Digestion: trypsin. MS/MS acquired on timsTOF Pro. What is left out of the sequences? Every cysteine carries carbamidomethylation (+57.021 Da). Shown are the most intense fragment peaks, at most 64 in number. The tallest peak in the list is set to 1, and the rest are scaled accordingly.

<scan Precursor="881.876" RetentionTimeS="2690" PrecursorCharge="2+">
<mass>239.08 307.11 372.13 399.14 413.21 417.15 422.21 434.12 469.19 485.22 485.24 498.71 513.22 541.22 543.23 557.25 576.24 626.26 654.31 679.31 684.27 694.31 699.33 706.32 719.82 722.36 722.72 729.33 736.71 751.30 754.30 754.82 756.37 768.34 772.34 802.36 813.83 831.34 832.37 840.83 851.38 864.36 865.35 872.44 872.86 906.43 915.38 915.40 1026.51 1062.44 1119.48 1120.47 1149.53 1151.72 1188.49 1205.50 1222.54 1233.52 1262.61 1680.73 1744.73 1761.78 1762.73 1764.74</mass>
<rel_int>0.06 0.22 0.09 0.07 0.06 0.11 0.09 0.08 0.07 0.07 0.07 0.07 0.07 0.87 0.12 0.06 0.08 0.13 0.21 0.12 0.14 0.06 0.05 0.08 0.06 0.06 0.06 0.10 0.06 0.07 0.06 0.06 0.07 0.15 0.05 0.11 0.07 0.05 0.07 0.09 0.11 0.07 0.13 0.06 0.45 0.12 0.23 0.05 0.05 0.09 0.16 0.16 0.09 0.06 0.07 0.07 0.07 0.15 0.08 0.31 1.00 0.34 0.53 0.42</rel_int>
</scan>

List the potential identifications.
QQCINGFM[Oxidation]NLPHCQ, probability 99%

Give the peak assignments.
y2 = 307.11, b3-18 = 399.14, b3 = 417.15, b4-17 = 513.22, y4 = 541.22, b5-18 = 626.26, y5 = 654.31, b6-17 = 684.27, b12-18^2 = 719.82, y6 = 768.34, b7-17 = 831.34, y7-64 = 851.38, parent-18^2 = 872.86, y7 = 915.38, y8 = 1062.44, y9 = 1119.48, b10-17 = 1205.50, b10 = 1222.54, y10 = 1233.52, parent = 1762.73

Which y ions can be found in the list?
y2, y4, y5, y6, y7, y8, y9 and y10.